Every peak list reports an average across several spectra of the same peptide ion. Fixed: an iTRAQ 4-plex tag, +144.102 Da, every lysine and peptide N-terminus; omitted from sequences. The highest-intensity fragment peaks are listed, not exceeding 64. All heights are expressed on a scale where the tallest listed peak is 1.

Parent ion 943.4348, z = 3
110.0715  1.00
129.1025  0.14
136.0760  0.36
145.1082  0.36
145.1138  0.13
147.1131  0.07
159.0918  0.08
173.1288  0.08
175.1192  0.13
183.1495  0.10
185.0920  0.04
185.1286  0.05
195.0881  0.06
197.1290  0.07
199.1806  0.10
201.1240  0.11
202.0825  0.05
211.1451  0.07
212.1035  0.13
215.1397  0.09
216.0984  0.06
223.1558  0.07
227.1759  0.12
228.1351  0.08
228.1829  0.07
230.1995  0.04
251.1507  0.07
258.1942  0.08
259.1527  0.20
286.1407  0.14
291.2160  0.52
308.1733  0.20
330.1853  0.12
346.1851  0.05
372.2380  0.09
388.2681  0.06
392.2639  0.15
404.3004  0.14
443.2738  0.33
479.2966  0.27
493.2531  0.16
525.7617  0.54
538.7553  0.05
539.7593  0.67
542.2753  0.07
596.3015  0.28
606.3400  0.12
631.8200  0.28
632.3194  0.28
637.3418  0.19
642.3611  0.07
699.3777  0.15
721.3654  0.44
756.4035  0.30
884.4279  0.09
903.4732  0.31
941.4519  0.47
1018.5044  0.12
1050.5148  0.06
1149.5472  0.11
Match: NSFLDYGHLAMGNDMDFGGYSTK, 0.99
Modifications: only the fixed ones
Matched intensity: 66%
Order not fixed by the main ion series: M11-D14
Ions assigned: 110.0715 (H immonium), 136.0760 (Y immonium), 145.1082 (cleaved tag), 185.1286 (int. LA), 195.0881 (int. GH), 223.1558 (int. HL-CO), 251.1507 (int. HL), 259.1527 (b1), 291.2160 (y1), 308.1733 (int. GHL), 346.1851 (b2), 392.2639 (y2), 479.2966 (y3), 493.2531 (b3), 539.7593 (b8²⁺), 596.3015 (b9²⁺), 606.3400 (b4), 631.8200 (b10²⁺), 632.3194 (b10²⁺ 13C), 642.3611 (y4), 699.3777 (y5), 721.3654 (b5), 756.4035 (y6), 884.4279 (b6), 903.4732 (y7), 941.4519 (b7), 1018.5044 (y8), 1149.5472 (y9)

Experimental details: Organism: Plasmodium falciparum. Precursor fragmentation: HCD.